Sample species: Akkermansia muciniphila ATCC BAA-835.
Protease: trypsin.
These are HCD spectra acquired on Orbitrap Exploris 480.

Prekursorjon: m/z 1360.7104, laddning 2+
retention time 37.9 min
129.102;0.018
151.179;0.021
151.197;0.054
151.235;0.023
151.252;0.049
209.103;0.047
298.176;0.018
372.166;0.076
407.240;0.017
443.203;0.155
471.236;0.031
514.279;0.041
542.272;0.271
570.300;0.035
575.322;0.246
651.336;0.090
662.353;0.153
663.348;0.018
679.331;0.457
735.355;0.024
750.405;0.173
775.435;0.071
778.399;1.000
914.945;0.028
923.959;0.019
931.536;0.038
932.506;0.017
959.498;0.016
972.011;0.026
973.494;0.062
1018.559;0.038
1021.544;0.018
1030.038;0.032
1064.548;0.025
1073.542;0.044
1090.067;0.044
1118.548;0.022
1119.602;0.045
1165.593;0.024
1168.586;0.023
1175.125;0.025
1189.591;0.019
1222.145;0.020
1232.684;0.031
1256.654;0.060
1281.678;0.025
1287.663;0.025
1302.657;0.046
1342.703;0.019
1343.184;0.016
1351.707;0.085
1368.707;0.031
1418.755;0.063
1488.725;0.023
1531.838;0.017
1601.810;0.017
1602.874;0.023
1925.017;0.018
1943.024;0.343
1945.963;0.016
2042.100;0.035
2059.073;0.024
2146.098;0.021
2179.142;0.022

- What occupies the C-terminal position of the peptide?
  Lysine, symbol K.

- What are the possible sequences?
  AHYAVHVPGGEAIGELTSGVLSPSLMK, 99%

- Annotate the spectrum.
  129.102 -> y_1-H2O | 209.103 -> b_2 | 298.176 -> int. LSP | 372.166 -> b_3 | 407.240 -> int. AVHV | 443.203 -> b_4 | 471.236 -> int. HYAV | 514.279 -> a_5 | 542.272 -> b_5 | 575.322 -> y_5 | 651.336 -> a_6 | 662.353 -> y_6 | 679.331 -> b_6 | 750.405 -> a_7 | 775.435 -> y_7 | 778.399 -> b_7 | 914.945 -> b_19-H2O++ | 923.959 -> b_19++ | 931.536 -> y_9 | 972.011 -> y_20++ | 973.494 -> b_20++ | 1018.559 -> y_10 | 1021.544 -> y_21++ | 1030.038 -> b_21++ | 1064.548 -> b_22-H2O++ | 1073.542 -> b_22++ | 1090.067 -> y_22++ | 1118.548 -> b_11 | 1119.602 -> y_11 | 1165.593 -> b_24++ | 1175.125 -> y_24++ | 1189.591 -> b_12 | 1222.145 -> b_25++ | 1232.684 -> y_12 | 1256.654 -> y_25++ | 1287.663 -> b_26++ | 1302.657 -> b_13 | 1351.707 -> prec-H2O++ | 1418.755 -> y_14 | 1488.725 -> b_15 | 1531.838 -> y_15 | 1601.810 -> b_16 | 1602.874 -> y_16 | 1925.017 -> y_20-H2O | 1943.024 -> y_20 | 1945.963 -> b_20 | 2042.100 -> y_21 | 2059.073 -> b_21 | 2146.098 -> b_22 | 2179.142 -> y_22

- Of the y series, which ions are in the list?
  y5, y6, y7, y9, y10, y11, y12, y14, y15, y16, y20, y21, y22, y24 and y25.

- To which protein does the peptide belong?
  Aminomethyltransferase (gcvT, B2UNH2), residues 295 to 321.

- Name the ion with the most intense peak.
  Identity of m/z 778.399: b_7 - the first 7 residues (AHYAVHV), charge 1+.

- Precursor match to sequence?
  m/z calculated: 1360.7074. Resulting error: +2.2 ppm.